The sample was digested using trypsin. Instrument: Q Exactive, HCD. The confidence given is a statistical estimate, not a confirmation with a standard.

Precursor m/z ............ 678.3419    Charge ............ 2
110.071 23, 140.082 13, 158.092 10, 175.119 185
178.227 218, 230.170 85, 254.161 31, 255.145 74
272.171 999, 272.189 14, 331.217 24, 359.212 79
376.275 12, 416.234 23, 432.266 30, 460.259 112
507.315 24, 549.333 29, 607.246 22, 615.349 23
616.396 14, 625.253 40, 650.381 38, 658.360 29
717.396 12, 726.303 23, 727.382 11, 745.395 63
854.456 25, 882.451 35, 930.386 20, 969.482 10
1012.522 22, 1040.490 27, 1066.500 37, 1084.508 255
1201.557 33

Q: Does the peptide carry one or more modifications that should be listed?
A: Yes. Modification(s): a TMT 6/10/11-plex tag on the N-terminus.

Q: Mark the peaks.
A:
  175.119 y1+ +R
  272.171 y2+ +P
  359.212 b1+ +(+229.16)-E
  460.259 b2+ +T
  658.360 b4+ +PT
  745.395 b5+ +S
  882.451 b6+ +H
  969.482 b7+ +S
  1084.508 b8+ +D
  158.092 y1-NH3+
  254.161 y2-H2O+
  255.145 y2-NH3+
  727.382 b5-H2O+
  1066.500 b8-H2O+
  331.217 a1+
  432.266 a2+
  717.396 a5+
  854.456 a6+
  625.253 int(PTSHSD)
  110.071 imm. H
  230.170 tag ion

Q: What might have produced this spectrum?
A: {"(+229.16)-ETPTSHSDPR": "near certain"}

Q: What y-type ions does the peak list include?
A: y1 and y2.